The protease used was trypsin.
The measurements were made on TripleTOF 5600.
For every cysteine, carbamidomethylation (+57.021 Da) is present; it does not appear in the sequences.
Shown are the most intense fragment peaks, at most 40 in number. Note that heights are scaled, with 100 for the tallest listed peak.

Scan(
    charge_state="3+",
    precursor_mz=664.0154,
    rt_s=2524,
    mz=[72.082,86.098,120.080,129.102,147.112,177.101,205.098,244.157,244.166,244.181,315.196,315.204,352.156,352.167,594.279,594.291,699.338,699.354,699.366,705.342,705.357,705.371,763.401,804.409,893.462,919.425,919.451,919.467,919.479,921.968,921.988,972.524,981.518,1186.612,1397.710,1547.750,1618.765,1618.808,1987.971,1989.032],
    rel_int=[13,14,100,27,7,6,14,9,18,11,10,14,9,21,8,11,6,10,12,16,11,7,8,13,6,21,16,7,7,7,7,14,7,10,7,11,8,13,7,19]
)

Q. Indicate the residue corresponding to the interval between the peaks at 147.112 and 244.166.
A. Difference 97.054, in line with proline (P) (residue mass 97.053).

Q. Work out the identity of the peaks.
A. 147.11 = y(1) | 244.17 = y(2) | 315.20 = y(3) | 705.34 = y(6) | 804.41 = y(7) | 919.43 = y(8) | 1397.71 = y(13) | 699.35 = y(13)^2+ | 763.40 = y(14)^2+ | 893.46 = y(16)^2+ | 921.99 = y(17)^2+ | 205.10 = b(2) | 352.17 = b(3) | 972.52 = b(9) | 1186.61 = b(11) | 129.10 = y(1)-18 | 177.10 = a(2) | 594.29 = PPANVD internal | 72.08 = imm(V) | 86.10 = imm(L/I) | 120.08 = imm(F)

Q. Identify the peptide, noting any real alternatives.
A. FGFIKPPANVDVCMVAPK (0.99)

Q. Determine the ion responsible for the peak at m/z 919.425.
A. Peak at m/z 919.425, assigned y(8): the last 8 residues (DVCMVAPK), charge 1+.